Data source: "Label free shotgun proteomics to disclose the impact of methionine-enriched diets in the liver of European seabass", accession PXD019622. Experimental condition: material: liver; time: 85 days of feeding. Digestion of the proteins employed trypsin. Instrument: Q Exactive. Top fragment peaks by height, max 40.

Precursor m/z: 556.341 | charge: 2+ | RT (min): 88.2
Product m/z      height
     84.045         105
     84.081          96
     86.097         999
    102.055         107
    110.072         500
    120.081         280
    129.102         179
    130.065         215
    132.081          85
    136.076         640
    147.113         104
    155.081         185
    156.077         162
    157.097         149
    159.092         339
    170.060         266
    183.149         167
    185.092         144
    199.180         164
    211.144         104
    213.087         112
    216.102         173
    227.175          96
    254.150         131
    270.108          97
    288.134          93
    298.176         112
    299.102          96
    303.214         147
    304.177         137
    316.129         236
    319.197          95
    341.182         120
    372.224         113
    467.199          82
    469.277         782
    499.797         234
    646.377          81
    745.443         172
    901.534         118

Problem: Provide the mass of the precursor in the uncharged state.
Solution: Mass (neutral) 1110.667 Da, computed as (m/z − 1.00728) × 2.

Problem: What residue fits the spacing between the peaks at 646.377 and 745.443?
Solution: The observed gap, 99.066, agrees with the residue mass of valine (V), 99.068.

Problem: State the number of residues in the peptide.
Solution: Number of residues: 11.

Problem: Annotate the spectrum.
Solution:
m/z 147.113: y1
m/z 319.197: y3
m/z 646.377: y6
m/z 745.443: y7
m/z 901.534: y9
m/z 499.797: y10^2
m/z 211.144: b2
m/z 129.102: y1-H2O
m/z 183.149: a2
m/z 254.150: internal PGV
m/z 84.081: imm. K-NH3
m/z 86.097: imm. L/I

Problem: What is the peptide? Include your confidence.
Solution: LPGVVDVITAK
Probability correct: 99%

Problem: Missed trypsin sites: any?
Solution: No missed cleavages.

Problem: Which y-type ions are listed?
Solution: y1, y3, y6, y7, y9 and y10.